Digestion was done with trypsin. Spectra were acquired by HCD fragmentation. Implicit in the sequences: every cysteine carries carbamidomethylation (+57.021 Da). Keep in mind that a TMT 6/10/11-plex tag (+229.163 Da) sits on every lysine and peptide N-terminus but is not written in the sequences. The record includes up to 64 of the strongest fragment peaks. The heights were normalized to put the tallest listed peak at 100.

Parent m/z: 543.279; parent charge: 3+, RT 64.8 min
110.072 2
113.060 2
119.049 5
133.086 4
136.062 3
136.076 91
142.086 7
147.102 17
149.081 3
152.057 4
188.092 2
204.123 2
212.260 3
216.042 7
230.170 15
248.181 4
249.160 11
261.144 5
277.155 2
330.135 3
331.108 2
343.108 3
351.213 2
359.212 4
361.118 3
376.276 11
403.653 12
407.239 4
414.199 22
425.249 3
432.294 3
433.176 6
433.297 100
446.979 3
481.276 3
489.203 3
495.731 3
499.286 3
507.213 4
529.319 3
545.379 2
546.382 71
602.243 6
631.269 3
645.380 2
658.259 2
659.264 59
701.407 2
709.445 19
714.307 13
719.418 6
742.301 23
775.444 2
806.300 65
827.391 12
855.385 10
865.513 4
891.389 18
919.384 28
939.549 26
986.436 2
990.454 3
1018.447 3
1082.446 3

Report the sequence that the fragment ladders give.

The precursor has m/z 543.279 and charge 3+, which gives a neutral mass of 1626.815 Da.

y ladder, starting at 19.018 for water plus a proton, read from the C-terminus:
y1 376.276: +357.258 = K(+229.16)
y2 433.297: +57.021 = G
y3 546.382: +113.085 = L/I
y4 709.445: +163.063 = Y
From the last y ion up to MH+: 918.38 = an unresolved gap

b series, read from the N-terminus, beginning at a proton (1.007):
b1 359.212: +358.205 = E with the terminal +229.16
b2 602.243: +243.031 = Y(+79.97)
b3 659.264: +57.021 = G
b4 806.300: +147.036 = M(+15.99)
b5 919.384: +113.084 = L/I
b6 1082.446: +163.062 = Y
From the last b ion up to MH+ less water: 527.37 = an unresolved gap

The sequence assigned to this spectrum is EY[Phospho]GM[Oxidation]IYLGK, and its computed mass is 1626.813 Da. Caveat: nothing in these steps tells L from I.

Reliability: secure
Peaks accounted for: 376.28 [y1], 433.30 [y2], 546.38 [y3], 709.45 [y4], 359.21 [b1], 602.24 [b2], 659.26 [b3], 806.30 [b4], 919.38 [b5], 1082.45 [b6], 742.30 [b4-CH4SO], 855.39 [b5-CH4SO], 1018.45 [b6-CH4SO], 631.27 [a3], 891.39 [a5], 249.16 [int. IY-CO], 277.16 [int. IY], 136.08 [Y immonium], 216.04 [Y(ph) immonium], 230.17 [whole tag]